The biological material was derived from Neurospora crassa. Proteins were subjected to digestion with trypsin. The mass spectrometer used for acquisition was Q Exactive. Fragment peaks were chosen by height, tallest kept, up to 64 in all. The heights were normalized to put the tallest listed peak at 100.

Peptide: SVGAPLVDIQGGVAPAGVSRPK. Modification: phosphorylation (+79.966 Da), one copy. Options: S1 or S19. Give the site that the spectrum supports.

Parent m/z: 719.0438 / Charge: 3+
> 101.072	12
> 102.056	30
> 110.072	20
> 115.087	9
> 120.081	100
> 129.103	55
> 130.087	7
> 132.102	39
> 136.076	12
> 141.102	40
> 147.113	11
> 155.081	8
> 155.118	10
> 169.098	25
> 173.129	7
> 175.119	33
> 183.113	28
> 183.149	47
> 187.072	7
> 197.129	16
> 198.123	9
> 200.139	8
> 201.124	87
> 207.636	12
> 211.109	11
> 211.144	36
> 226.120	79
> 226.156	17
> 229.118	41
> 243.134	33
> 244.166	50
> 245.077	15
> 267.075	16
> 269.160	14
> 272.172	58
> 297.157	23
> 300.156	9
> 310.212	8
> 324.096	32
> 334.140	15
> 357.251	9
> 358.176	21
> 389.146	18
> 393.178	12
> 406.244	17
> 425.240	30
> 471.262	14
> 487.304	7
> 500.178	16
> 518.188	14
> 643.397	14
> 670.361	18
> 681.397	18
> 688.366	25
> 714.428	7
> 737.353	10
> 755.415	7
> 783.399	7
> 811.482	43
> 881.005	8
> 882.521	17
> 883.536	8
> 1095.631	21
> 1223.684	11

S1, not S19, is consistent with b3 at 324.096, y8 at 811.482 and y12 at 1095.631. S1 bears the modification, and the peptide is S(ph)VGAPLVDIQGGVAPAGVSRPK.

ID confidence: 99%
Peaks accounted for: 101.072: immonium Q; 129.103: y1-H2O; 130.087: y1-NH3; 147.113: y1; 169.098: b2-H3PO4; 226.120: b3-H3PO4; 226.156: y2-H2O; 244.166: y2; 267.075: b2; 297.157: b4-H3PO4; 310.212: int(PLV); 324.096: b3; 406.244: y8²⁺; 425.240: int(PLVD); 487.304: y4; 643.397: y6; 714.428: y7; 811.482: y8; 881.005: y18²⁺; 882.521: y9; 1095.631: y12; 1223.684: y13